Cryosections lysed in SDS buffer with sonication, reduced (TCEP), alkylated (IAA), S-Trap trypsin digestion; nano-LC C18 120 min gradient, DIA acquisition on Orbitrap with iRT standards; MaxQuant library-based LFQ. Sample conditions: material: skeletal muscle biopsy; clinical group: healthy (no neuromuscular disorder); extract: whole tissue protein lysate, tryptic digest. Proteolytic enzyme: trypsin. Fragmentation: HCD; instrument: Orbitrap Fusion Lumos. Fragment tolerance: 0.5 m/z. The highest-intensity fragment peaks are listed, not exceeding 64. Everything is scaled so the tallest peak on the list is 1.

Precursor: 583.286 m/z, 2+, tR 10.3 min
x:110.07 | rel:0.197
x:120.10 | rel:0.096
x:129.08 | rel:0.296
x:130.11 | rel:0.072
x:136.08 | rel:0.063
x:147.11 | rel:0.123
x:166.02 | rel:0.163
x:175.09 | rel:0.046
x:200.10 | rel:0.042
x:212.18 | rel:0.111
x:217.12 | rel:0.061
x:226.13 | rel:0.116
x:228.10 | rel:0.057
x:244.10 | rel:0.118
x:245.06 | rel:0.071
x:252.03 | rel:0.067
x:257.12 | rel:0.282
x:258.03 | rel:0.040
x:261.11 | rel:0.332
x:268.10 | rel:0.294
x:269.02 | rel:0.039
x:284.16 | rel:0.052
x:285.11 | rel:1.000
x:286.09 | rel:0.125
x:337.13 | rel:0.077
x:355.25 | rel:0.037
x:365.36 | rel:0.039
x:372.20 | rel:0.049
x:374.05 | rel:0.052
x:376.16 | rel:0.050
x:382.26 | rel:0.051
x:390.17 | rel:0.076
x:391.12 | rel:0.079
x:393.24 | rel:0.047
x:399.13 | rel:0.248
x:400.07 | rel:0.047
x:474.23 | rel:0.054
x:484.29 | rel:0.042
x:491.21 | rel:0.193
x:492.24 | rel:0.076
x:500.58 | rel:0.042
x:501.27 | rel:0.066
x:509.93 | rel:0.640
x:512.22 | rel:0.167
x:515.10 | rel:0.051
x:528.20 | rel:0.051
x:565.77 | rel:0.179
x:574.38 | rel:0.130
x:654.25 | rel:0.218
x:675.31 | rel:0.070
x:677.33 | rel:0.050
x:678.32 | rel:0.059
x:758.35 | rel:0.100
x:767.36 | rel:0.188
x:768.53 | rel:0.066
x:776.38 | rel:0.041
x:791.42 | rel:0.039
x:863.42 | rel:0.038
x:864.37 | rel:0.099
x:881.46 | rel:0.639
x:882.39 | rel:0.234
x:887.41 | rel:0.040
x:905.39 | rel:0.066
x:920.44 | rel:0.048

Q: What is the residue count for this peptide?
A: It has 9 residues.

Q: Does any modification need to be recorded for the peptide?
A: No reportable modification.

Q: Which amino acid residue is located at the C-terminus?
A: Residue: lysine (K).

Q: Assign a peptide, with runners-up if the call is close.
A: FHNLYTENK
P(correct): 99%

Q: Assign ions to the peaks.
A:
285.11,b2+
509.93,y8++
881.46,y7+
261.11,y2+
129.08,y1-H2O+
268.10,b2-NH3+
257.12,a2+
399.13,b3+
882.39,y7+ isotope
654.25,y5+
110.07,immonium H
491.21,y4+
767.36,y6+
512.22,b4+
574.38,p-H2O++
147.11,y1+
244.10,y2-NH3+
758.35,b6-H2O+
864.37,y7-NH3+
492.24,y4+ isotope
390.17,y3+
675.31,b5+
768.53,y6+ isotope
905.39,b7+
136.08,immonium Y
474.23,y4-NH3+
382.26,b3-NH3+
372.20,y3-H2O+
400.07,b3+ isotope
776.38,b6+
887.41,b7-H2O+
863.42,y7-H2O+

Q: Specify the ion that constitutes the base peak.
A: That's b2+ at m/z 285.11, in other words the first 2 residues (FH), charge 1+.